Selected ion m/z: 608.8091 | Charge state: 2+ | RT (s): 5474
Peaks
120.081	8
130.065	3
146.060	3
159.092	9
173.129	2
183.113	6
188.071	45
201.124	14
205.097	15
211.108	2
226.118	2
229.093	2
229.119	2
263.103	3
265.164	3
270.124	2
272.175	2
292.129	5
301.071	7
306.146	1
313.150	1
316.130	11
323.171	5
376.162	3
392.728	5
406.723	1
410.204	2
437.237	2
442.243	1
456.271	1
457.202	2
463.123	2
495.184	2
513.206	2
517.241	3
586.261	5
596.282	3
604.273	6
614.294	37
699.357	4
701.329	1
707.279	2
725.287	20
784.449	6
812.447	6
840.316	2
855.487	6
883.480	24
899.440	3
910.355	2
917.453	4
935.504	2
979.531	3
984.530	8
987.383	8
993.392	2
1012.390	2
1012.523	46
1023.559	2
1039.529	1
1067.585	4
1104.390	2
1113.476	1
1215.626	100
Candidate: WIRENIAEW
Assignment confidence: 99%
Modified residues: none | Intensity explained: 38% | Protein's organism: Homo sapiens
What each peak is: 159.09 imm W, 205.10 y1, 272.18 a2, 316.13 y2-H2O, 406.72 b6++, 442.24 b7++, 456.27 b3, 614.29 y5-H2O, 699.36 b5, 784.45 a6, 812.45 b6, 855.49 a7, 883.48 b7, 899.44 y7-H2O, 917.45 y7, 984.53 a8, 1012.52 b8
Likely also present: EVNNFPPQSW (2+, m/z 609.28): 229.12 b2, 292.13 y2, 457.20 b4, 517.24 y4, 604.27 b5, 701.33 b6

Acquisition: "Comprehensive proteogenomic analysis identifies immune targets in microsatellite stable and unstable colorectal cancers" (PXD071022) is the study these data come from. The biological material was derived from Homo sapiens. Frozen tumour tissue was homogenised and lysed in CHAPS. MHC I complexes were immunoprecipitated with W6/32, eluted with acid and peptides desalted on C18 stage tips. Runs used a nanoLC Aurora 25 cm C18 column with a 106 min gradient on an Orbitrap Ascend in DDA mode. Conditions of this sample: material: primary tumor tissue (large intestine); clinical group: colorectal adenocarcinoma; extract: HLA class I peptides (W6/32 immunoprecipitation). Note that the peptides were measured with no protease digestion. Acquisition was done on Orbitrap Ascend.